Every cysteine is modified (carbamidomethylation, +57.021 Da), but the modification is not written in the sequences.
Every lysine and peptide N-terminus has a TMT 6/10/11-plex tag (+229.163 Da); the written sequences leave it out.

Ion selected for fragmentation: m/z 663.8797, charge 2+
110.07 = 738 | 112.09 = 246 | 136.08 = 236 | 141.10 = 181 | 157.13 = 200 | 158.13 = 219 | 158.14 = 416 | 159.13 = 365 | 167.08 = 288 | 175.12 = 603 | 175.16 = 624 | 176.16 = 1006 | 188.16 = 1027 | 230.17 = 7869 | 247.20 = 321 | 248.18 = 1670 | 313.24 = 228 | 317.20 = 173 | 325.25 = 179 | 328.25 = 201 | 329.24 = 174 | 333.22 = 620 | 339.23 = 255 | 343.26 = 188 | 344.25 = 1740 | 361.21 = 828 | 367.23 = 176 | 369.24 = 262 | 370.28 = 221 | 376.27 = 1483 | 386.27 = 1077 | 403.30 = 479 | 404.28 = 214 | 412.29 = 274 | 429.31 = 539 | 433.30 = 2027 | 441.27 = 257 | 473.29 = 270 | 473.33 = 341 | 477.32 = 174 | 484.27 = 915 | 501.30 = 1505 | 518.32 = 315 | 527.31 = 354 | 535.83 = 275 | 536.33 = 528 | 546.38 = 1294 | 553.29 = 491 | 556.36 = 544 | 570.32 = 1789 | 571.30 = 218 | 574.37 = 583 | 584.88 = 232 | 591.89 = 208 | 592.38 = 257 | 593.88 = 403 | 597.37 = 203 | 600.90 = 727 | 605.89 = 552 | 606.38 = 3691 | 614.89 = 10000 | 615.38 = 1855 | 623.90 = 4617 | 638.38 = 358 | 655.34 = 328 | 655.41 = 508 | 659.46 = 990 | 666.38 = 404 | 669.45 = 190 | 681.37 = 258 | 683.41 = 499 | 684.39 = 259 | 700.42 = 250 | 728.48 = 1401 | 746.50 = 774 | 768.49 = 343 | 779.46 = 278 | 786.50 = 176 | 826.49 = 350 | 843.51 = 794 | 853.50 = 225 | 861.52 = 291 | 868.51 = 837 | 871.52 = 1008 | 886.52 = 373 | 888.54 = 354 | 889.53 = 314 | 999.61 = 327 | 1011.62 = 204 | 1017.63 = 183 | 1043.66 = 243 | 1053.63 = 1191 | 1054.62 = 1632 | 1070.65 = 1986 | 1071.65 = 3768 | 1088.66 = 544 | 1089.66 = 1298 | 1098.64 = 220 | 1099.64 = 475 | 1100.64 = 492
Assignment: RDS(+79.97)IIGK
Posterior probability: 99%
Modified residues: phosphorylation on S3
Formula: C49[13C]8H102N13[15N]2O18P
Precursor mass error: -1.9 ppm
Protein: Ras GTPase-activating protein 3 (RASA3, Q14644)
Location: 88-94
Precursor neutral mass: 1325.745 Da
Order not fixed by the main ion series: none
Fragment annotation: prec-H3PO4 2+ 614.89; intact tag 230.17; y2 433.30; b3-H3PO4 570.32; b2 501.30; y1 376.27; y5-H3PO4 728.48; y3 546.38; b1 386.27; y4 659.46; b2-NH3 484.27; y6-H3PO4 843.51; b4-H3PO4 683.41; R-NH3 immonium 112.09; b6-H3PO4 853.50

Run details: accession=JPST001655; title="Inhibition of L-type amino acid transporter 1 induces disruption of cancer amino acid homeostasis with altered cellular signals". Sample from Homo sapiens. Recorded for this sample: material: biliary tract cancer cells; strain: KKU-213; time: 30 min; extract: Fe(III)-IMAC phosphopeptide enrichment. The digestion used trypsin. The mass spectrometer used for acquisition was Q Exactive.